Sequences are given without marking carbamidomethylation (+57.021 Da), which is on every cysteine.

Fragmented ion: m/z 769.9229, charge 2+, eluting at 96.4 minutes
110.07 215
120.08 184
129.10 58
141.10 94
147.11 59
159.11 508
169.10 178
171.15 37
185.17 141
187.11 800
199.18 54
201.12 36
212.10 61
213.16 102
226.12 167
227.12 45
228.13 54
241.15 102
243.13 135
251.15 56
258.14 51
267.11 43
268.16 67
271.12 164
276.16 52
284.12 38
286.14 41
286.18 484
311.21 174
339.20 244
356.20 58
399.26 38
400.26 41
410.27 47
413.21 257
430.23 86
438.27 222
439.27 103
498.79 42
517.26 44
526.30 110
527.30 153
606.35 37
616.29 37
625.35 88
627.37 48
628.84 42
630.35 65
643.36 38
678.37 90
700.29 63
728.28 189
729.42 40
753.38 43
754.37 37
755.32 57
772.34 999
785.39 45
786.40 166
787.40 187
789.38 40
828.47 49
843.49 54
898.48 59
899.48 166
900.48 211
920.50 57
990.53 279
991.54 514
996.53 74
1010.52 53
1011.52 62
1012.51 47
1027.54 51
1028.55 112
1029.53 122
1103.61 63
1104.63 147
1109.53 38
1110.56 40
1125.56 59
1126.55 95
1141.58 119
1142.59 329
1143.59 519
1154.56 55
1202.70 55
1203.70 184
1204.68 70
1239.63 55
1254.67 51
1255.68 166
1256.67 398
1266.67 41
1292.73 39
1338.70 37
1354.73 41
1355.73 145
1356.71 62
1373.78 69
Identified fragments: 147.11 = y1 +K | 276.16 = y2 +E | 413.21 = y3 +H | 526.30 = y4 +L | 785.39 = y6 +CV | 898.48 = y7 +L | 187.11 = b2 +SV | 286.18 = b3 +V | 399.26 = b4 +L | 129.10 = y1-H2O | 258.14 = y2-H2O | 169.10 = b2-H2O | 268.16 = b3-H2O | 159.11 = a2 | 356.20 = int LNQ | 110.07 = imm. H
ID: SVVLNQLCVLHEK - very high
Modified residues: only the fixed ones; Elemental formula: C67H115N19O20S; Precursor error: +1.7 ppm; Species: Homo sapiens; Measured neutral mass: 1537.831 Da; Stretches of unproven order: S1-V2, N5-Q6, C8-V9

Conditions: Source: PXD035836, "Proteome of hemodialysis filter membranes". The sample is from Homo sapiens. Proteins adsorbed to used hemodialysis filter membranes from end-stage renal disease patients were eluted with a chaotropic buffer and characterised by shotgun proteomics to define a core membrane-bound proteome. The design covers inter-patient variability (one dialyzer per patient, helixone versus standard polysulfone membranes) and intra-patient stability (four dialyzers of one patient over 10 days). Sample details: material: hemodialysis membrane eluate; clinical group: end stage renal disease; treatment: hemodialysis; extract: chaotropic buffer elution; time: day 5; method: Orbitrap Exploris 480 with FAIMS. The digestion used trypsin. Spectra were acquired by HCD fragmentation.